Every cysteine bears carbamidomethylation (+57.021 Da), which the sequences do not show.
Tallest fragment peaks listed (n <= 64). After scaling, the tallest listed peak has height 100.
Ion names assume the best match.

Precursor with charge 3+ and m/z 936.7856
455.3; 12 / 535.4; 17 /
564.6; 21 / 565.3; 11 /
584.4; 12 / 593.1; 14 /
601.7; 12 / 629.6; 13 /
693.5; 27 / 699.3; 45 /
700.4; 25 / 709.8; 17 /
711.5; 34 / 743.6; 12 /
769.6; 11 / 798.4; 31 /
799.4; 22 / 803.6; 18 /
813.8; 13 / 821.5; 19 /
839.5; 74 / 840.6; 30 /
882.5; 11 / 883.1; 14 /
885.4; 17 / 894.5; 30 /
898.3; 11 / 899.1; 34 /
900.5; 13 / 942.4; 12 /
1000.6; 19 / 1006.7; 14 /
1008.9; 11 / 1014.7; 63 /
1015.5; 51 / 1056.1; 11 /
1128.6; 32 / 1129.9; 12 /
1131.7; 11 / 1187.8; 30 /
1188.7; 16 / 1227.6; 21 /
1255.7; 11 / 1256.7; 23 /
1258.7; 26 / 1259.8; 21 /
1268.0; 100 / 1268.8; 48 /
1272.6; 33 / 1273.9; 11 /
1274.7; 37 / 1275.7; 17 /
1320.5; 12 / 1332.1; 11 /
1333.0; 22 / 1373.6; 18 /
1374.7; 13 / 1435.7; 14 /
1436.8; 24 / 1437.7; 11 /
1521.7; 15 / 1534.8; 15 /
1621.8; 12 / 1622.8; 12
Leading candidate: unknown
Observed mass: 2807.335 Da

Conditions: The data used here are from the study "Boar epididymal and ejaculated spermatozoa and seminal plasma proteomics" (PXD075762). The sample was sourced from Sus scrofa domesticus. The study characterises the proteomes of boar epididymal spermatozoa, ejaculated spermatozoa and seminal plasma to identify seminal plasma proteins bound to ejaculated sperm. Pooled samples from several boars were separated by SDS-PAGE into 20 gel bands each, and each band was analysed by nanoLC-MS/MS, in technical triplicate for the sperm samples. SDS protein extraction, SDS-PAGE (4-20%) cut into 20 bands, in-gel digestion, C18 zip-tip cleanup; nanoLC (PepMap C18 50 cm, 90 min gradient) on LTQ Orbitrap Velos, positive DDA top-20 CID. Sample conditions: strain: Pietrain; material: epididymal spermatozoa; health: mature fertile; fraction: gel band 16; extract: SDS extraction, SDS-PAGE in-gel tryptic digest. The proteins had been digested by trypsin. The spectra come from LTQ Orbitrap Velos, and fragmentation was by CID. MS2 resolution: low (0.5 m/z tolerance).